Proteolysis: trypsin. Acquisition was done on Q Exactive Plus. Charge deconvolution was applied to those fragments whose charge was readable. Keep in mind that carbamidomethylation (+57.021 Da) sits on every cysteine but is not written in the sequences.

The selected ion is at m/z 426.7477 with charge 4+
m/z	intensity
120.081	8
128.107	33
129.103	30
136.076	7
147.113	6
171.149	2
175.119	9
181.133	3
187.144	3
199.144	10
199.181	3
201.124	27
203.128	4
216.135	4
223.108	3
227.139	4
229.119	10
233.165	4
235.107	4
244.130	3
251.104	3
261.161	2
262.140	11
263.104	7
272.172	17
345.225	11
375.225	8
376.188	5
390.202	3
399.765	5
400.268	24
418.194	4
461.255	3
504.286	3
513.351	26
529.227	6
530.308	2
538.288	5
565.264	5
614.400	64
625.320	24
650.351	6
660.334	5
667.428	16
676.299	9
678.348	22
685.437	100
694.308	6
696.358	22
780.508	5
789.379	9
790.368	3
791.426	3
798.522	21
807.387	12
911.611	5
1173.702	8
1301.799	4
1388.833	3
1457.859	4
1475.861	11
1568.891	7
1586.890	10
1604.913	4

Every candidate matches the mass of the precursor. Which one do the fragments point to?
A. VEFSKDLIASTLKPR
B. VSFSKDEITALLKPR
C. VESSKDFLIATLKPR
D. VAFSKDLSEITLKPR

C fits best. Per candidate, the matched b and y ions number 9 for A, 9 for B, 15 for C and 6 for D.

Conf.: 99%
Annotated peaks: 120.081 is immonium F; 175.119 is y1; 201.124 is a2; 216.135 is int SK; 229.119 is b2; 233.165 is int FL-CO; 235.107 is int DF-CO; 244.130 is int KD; 261.161 is int FL; 263.104 is int DF; 272.172 is y2; 376.188 is int DFL; 399.765 is y7++; 400.268 is y3; 418.194 is int SSKD; 504.286 is int KDFL; 513.351 is y4; 614.400 is y5; 667.428 is y6-H2O; 685.437 is y6; 780.508 is y7-H2O; 798.522 is y7; 911.611 is y8; 1173.702 is y10; 1301.799 is y11; 1388.833 is y12; 1457.859 is y13-H2O; 1475.861 is y13; 1586.890 is y14-H2O; 1604.913 is y14